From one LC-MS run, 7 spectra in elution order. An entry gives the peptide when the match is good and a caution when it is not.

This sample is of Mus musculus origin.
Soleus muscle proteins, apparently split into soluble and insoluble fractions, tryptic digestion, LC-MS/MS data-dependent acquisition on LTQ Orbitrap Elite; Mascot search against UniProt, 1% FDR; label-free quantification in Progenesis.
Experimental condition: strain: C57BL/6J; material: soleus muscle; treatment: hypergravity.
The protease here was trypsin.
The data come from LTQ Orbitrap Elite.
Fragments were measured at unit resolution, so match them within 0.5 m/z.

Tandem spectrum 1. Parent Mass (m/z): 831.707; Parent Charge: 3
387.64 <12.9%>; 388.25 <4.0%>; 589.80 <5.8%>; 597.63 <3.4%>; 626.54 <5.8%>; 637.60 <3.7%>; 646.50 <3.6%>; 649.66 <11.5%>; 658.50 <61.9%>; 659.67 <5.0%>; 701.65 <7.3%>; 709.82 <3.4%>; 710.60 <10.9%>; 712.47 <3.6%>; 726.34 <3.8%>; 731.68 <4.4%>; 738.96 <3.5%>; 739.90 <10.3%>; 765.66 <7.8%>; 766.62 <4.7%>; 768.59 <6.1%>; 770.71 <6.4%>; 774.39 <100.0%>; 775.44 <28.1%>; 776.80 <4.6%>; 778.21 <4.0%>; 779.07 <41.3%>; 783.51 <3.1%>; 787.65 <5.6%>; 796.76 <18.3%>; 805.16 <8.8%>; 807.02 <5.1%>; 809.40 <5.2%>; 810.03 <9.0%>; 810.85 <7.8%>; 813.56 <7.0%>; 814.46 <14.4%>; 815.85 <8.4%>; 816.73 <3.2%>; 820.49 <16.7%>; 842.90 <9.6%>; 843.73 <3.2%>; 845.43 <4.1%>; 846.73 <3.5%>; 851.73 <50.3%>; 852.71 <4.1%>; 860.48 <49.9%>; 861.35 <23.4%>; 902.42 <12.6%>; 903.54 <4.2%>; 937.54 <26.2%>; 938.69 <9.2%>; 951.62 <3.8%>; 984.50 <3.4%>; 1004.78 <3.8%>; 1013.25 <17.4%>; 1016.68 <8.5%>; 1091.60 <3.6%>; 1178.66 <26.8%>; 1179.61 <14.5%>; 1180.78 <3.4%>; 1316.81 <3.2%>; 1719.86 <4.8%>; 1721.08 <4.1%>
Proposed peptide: GDAGPAGPKGEPGSP(ox)GENGAP(ox)GQM(ox)GPR (25%); or GDAGPAGPKGEPGSP(ox)GENGAP(ox)GQMGP(ox)R (10%); or none of these (65%)
Too few site-determining ions to place the modification firmly.
Precursor neutral mass: 2492.099 Da
What each peak is, assuming the first: y7+ = 774.39; y13++ = 658.50; b20-H2O++ = 851.73; b20++ = 860.48; y16++ = 779.07; y7+ M+1 = 775.44; b14+ = 1178.66; b11+ = 937.54; b18++ = 796.76; y21++ = 1013.25; b14+ M+1 = 1179.61; y7++ = 387.64; y9+ = 902.42; b11+ M+1 = 938.69; y10+ = 1016.68; b19-H2O++ = 815.85; b14++ = 589.80; b20+ = 1719.86; y9+ M+1 = 903.54; y8+ = 845.43; b13+ = 1091.60; b15++ = 646.50; y20++ = 984.50

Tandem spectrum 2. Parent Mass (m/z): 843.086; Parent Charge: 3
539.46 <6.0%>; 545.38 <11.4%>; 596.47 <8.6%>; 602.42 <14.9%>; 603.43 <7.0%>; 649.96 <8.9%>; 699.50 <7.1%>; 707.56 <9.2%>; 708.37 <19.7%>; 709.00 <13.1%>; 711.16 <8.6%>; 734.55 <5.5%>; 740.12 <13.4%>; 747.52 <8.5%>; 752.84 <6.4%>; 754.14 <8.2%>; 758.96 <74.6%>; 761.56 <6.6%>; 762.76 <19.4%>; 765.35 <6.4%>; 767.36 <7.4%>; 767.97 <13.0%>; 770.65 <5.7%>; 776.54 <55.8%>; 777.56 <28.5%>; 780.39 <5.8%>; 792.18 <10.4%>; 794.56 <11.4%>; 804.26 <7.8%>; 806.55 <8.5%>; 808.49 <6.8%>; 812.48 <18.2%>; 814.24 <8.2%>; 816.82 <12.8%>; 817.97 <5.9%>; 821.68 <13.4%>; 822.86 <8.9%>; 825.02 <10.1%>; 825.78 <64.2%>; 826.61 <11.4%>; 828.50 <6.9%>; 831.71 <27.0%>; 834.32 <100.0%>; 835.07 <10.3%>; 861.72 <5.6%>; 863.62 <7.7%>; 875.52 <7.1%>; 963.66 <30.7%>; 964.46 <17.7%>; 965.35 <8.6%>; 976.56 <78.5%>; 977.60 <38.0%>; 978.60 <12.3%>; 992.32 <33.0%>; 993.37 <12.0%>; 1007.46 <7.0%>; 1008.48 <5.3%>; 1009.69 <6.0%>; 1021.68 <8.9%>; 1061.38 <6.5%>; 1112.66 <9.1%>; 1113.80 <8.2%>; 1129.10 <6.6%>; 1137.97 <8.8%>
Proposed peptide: GPVGPHGPP(ox)GKDGTSGHP(ox)GPIGP(ox)PGPR (55%); or GPVGPHGPP(ox)GKDGTSGHPGP(ox)IGPP(ox)GPR (15%); or none of these (30%)
Too few site-determining ions to place the modification firmly.
Precursor neutral mass: 2526.236 Da
What each peak is, assuming the first: y10+ = 976.56; y24+++ = 758.96; b17++ = 776.54; y10+ M+1 = 977.60; y21++ = 992.32; y20++ = 963.66; b9+ = 812.48; b7+ = 602.42; b6+ = 545.38; b12+ = 1112.66; y6+ = 596.47; y8+ = 806.55; y9+ = 863.62; b7+ M+1 = 603.43; y5+ = 539.46

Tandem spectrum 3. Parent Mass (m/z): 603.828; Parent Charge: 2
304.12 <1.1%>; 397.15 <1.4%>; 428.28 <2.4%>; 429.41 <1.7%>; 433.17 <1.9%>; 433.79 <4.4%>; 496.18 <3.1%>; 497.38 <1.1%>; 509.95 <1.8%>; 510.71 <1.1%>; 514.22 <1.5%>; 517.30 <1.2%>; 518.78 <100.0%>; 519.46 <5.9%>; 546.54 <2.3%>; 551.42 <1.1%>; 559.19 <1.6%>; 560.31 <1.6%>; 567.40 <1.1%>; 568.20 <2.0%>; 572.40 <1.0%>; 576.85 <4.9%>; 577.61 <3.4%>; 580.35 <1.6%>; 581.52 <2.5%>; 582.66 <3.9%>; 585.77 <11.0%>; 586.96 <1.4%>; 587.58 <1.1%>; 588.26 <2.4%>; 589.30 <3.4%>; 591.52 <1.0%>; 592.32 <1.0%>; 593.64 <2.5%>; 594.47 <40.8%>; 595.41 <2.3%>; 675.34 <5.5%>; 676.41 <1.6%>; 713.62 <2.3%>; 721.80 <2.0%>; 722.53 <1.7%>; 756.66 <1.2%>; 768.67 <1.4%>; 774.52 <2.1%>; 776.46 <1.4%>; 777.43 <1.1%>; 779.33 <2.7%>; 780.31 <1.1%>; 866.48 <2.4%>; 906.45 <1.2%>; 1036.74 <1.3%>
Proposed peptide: no peptide assigned
Precursor neutral mass: 1205.641 Da

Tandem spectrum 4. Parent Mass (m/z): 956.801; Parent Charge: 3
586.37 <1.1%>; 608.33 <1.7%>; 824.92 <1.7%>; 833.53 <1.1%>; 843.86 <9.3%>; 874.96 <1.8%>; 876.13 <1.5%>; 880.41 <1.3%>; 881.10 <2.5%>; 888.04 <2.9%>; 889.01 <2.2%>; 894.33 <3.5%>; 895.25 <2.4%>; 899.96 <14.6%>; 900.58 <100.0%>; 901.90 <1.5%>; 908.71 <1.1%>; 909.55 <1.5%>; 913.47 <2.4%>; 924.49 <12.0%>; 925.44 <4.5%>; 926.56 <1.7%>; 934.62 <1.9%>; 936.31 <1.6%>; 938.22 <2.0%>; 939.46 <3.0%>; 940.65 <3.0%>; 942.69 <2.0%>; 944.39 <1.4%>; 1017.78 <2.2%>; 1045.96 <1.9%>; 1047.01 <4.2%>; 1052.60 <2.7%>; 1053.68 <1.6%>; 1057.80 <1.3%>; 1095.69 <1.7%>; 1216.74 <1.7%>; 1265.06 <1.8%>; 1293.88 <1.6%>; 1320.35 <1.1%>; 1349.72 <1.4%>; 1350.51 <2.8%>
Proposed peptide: GLP(ox)GPP(ox)GAVGPAGKDGEAGAQGAP(ox)GPAGPAGER (35%); or none of these (65%)
Precursor neutral mass: 2867.381 Da
What each peak is: b21-H2O++ = 899.96; y10+ = 924.49; y29+++ = 843.86; y10+ M+1 = 925.44; y12+ = 1052.60; y23++ = 1017.78; y12+ M+1 = 1053.68

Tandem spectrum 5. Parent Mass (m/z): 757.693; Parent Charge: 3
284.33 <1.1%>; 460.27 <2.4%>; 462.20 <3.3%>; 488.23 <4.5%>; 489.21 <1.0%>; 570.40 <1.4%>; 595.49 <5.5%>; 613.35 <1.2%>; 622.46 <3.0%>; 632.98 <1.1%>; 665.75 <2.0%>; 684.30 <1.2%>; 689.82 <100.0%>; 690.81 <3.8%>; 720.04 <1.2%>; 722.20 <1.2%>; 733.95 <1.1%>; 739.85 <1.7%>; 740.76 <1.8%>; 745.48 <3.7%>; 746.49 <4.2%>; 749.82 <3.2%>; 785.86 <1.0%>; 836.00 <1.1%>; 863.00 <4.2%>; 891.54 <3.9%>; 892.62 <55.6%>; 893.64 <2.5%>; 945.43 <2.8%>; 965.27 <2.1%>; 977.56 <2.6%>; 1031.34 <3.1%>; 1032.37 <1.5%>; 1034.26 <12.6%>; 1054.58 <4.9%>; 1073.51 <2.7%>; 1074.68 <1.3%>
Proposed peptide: unidentified
Precursor neutral mass: 2270.057 Da

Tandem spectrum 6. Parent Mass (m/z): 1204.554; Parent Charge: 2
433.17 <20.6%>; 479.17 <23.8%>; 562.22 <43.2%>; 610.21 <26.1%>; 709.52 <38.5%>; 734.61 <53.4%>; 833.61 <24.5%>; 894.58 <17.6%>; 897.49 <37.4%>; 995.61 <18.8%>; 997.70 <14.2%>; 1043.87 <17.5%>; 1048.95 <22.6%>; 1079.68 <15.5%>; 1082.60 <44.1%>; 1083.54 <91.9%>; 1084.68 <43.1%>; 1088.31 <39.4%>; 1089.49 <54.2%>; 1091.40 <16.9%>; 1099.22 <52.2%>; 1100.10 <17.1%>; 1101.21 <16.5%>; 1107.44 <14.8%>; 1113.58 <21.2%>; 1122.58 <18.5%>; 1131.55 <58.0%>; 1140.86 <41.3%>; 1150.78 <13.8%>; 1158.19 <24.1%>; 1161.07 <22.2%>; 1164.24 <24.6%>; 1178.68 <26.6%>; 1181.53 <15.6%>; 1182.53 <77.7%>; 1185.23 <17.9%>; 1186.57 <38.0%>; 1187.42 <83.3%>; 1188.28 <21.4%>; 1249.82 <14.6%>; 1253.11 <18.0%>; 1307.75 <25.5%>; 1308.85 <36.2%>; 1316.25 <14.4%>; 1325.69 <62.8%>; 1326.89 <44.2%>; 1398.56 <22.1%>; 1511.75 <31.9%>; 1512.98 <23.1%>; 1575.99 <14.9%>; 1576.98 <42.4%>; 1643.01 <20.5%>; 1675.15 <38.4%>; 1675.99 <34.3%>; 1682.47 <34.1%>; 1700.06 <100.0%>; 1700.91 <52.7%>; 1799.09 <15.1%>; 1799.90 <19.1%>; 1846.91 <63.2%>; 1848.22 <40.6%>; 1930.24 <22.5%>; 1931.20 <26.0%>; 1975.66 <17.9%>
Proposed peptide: (cam)-HQGVMVGMGQKDSYVGDEAQSK (80%); or H(cam)QGVMVGMGQKDSYVGDEAQSK (10%)
Too few site-determining ions to place the modification firmly.
Precursor neutral mass: 2407.093 Da
What each peak is, assuming the first: y16+ = 1700.06; y10+ = 1083.54; b17+ = 1846.91; b12+ = 1325.69; b21++ = 1131.55; y7+ = 734.61; y16+ M+1 = 1700.91; b10+ = 1082.60; y5+ = 562.22; y10+ M+1 = 1084.68; b20++ = 1088.31; b6+ = 709.52; b8+ = 897.49; y14+ = 1511.75; b5+ = 610.21; b12-H2O+ = 1307.75; y8+ = 833.61; b4+ = 479.17; y4+ = 433.17; y15+ = 1643.01; y17+ M+1 = 1799.90; y20++ = 1043.87; y11-NH3+ = 1181.53; y17+ = 1799.09; b14+ = 1575.99

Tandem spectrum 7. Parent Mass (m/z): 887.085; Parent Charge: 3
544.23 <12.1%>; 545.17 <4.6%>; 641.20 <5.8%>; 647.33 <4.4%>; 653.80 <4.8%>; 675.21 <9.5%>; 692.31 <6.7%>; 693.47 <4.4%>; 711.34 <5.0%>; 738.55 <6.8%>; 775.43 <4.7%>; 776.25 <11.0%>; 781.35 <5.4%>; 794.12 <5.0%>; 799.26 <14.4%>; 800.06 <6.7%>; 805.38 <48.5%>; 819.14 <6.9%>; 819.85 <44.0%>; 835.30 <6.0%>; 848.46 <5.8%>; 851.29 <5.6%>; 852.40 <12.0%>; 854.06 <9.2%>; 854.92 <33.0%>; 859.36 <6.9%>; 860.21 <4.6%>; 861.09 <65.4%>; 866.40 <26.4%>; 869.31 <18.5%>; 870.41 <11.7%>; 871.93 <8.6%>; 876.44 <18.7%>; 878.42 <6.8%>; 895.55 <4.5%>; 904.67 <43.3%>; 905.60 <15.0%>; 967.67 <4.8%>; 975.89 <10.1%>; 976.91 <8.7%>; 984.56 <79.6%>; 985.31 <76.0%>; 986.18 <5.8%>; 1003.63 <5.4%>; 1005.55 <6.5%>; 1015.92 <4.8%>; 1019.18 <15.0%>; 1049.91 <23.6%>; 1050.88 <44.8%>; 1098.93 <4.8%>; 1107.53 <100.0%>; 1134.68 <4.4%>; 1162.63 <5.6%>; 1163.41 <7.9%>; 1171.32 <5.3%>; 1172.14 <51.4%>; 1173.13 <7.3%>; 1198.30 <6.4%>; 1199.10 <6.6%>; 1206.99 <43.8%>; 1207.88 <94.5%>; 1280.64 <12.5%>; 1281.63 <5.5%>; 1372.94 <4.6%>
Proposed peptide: VFAENMC(cam)GLSEDATMTK(cam)ESAVIAK (35%); or VFAENMC(cam)GLSEDATMTKE(cam)SAVIAK (20%); or VFAENMC(cam)GLSEDATM(cam)TKESAVIAK (10%); or none of these (35%)
Too few site-determining ions to place the modification firmly.
Precursor neutral mass: 2658.233 Da
What each peak is, assuming the first: y18++ = 984.56; y22+++ = 805.38; y15++ or b15-H2O++ = 819.85; y22++ = 1206.99; y17++ = 904.67; y19++ = 1049.91; y16++ = 876.44; y22-H2O+++ = 799.26; y23++ = 1280.64; b5-NH3+ = 544.23; b7+ = 852.40; y14++ = 776.25; b6-NH3+ = 675.21; y23+++ = 854.06; b6+ = 692.31; b7-NH3+ = 835.30; y9+ = 1003.63; y13++ = 711.34; y12++ = 653.80; b5-NH3+ M+1 = 545.17; y10+ = 1134.68